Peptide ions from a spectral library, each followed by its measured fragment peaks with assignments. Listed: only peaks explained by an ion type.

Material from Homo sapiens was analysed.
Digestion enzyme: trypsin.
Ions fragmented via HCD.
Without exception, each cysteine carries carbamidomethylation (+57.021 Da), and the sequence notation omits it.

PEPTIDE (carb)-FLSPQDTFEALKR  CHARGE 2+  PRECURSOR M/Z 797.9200
mz[120.081] = 29 F immonium
mz[157.097] = 13 internal-SP-CO
mz[163.087] = 48 a1
mz[173.129] = 6 internal-LS-CO
mz[175.118] = 30 y1
mz[185.091] = 6 internal-SP
mz[191.081] = 100 b1
mz[198.123] = 4 internal-PQ-CO
mz[201.123] = 13 internal-LS
mz[226.119] = 23 internal-PQ
mz[304.166] = 42 b2
mz[341.146] = 7 internal-PQD
mz[373.180] = 3 b3-H2O
mz[487.338] = 15 y4
mz[545.292] = 4 y9-H2O 2+
mz[545.780] = 14 y9-NH3 2+
mz[602.821] = 49 y10 2+
mz[616.381] = 15 y5
mz[637.833] = 4 y11-NH3 2+
mz[646.344] = 6 y11 2+
mz[763.450] = 20 y6
mz[864.492] = 30 y7
mz[979.522] = 36 y8
mz[1090.555] = 5 y9-NH3
mz[1107.576] = 13 y9
mz[1187.609] = 5 y10-NH3
mz[1204.628] = 80 y10
mz[1291.661] = 14 y11
Certainty: 90%